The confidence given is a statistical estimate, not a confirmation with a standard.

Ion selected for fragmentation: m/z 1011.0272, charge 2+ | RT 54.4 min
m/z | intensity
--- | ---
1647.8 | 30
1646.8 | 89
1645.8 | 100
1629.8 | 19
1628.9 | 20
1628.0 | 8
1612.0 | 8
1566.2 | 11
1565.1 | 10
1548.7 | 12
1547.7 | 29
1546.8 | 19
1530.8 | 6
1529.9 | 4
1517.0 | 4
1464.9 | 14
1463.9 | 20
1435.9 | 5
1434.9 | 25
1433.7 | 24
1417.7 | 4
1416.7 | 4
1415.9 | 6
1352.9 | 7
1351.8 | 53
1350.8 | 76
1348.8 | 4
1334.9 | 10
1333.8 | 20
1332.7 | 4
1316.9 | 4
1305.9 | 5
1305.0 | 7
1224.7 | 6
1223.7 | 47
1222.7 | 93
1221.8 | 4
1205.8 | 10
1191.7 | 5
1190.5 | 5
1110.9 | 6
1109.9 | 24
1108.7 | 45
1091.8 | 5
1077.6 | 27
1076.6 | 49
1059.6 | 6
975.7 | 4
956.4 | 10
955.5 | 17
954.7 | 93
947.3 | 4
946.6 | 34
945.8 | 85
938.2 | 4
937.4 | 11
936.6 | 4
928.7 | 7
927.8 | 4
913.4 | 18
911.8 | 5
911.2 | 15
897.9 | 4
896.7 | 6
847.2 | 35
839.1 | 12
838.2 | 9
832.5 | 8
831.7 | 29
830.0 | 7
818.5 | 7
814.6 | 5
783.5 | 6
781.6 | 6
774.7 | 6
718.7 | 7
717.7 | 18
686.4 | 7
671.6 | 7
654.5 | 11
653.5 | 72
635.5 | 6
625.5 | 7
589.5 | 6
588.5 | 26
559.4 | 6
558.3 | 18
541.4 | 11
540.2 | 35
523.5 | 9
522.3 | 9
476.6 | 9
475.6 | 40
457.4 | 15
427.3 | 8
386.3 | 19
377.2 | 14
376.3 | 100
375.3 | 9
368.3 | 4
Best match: [+42.0106]-ASQGATLQNYNNELVK[+229.1629], almost certain, 99%
PTMs: acetylation on the N-terminus and a TMT 6/10/11-plex tag on K16
Formula: C84[13C]4H142N23[15N]O30
Theoretical neutral mass: 2020.0428 Da
Precursor error: -1.5 ppm
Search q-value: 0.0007
From protein: Uncharacterized protein (PCAL00307_LOCUS9989, A0A6U1LWS8)
Measured neutral mass: 2020.040 Da
Order not fixed by the main ion series: N12-E13
What each peak is: 376.3 [y1], 475.6 [y2], 588.5 [y3], 831.7 [y5], 945.8 [y6], 1108.7 [y7], 1222.7 [y8], 1350.8 [y9], 1463.9 [y10], 1565.1 [y11], 818.5 [y12++], 847.2 [y13++], 911.2 [y14++], 954.7 [y15++], 386.3 [b4], 558.3 [b6], 913.4 [b9], 1076.6 [b10], 1190.5 [b11], 1433.7 [b13], 1546.8 [b14], 1645.8 [b15], 814.6 [y5-NH3], 928.7 [y6-NH3], 1205.8 [y8-NH3], 1332.7 [y9-H2O], 1333.8 [y9-NH3], 368.3 [b4-H2O], 540.2 [b6-H2O], 1059.6 [b10-NH3], 1529.9 [b14-NH3], 1628.0 [b15-H2O], 1628.9 [b15-NH3], 457.4 [y2-H2O or b5], 377.2 [y1 13C], 476.6 [y2 13C], 541.4 [b6-H2O 13C], 559.4 [b6 13C], 589.5 [y3 13C], 946.6 [y6 13C], 1077.6 [b10 13C], 1109.9 [y7 13C], 1223.7 [y8 13C], 1334.9 [y9-NH3 13C], 1351.8 [y9 13C], 1434.9 [b13 13C], 1464.9 [y10 13C], 1566.2 [y11 13C], 1629.8 [b15-NH3 13C], 1646.8 [b15 13C]

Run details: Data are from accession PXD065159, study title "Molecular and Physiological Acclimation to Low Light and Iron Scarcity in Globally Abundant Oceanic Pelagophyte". The specimen is from Pelagomonas calceolata. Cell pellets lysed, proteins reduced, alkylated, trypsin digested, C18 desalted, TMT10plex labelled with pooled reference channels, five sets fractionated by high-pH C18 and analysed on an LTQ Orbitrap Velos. Digested with trypsin. The fragmentation method was CID, and the measurements were made on LTQ Orbitrap Velos. Fragment masses are of low resolution, good to about 0.5 m/z.